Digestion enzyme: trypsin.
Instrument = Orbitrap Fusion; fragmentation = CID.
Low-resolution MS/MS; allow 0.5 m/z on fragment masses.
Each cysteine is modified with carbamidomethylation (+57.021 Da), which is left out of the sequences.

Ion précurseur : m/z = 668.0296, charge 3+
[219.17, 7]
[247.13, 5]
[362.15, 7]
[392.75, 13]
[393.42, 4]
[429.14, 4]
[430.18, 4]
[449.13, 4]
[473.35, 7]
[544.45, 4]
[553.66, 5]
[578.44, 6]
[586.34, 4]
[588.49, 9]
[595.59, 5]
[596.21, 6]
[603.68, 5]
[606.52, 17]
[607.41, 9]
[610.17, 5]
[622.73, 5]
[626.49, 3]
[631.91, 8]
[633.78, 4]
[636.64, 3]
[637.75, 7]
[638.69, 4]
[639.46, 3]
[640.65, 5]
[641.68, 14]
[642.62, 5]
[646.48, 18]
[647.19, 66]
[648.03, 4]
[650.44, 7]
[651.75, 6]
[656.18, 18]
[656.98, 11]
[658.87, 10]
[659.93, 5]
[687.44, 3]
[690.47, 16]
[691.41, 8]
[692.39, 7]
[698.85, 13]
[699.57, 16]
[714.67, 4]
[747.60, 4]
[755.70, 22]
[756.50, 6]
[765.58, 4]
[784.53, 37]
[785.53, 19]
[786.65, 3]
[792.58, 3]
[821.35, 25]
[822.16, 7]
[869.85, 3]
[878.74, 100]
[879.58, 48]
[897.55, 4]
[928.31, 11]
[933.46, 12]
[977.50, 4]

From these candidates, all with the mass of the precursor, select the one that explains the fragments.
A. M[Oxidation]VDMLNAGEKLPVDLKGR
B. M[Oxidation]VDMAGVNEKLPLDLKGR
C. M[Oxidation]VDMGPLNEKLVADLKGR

Result: A, M[Oxidation]VDMLNAGEKLPVDLKGR. Series b and y, matched ions: 21 for A, 13 for B and 12 for C.

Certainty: 99%
What each peak is: 219.17: a2; 247.13: b2; 362.15: b3; 392.75: y7^2; 473.35: y4; 588.49: y5; 606.52: y11^2 or b5; 687.44: y6; 698.85: y13^2 or b13-H2O^2; 755.70: y14^2; 765.58: b14^2; 784.53: y7; 785.53: y7 13C; 821.35: y15^2; 878.74: y16^2; 897.55: y8; 928.31: y17^2; 977.50: b9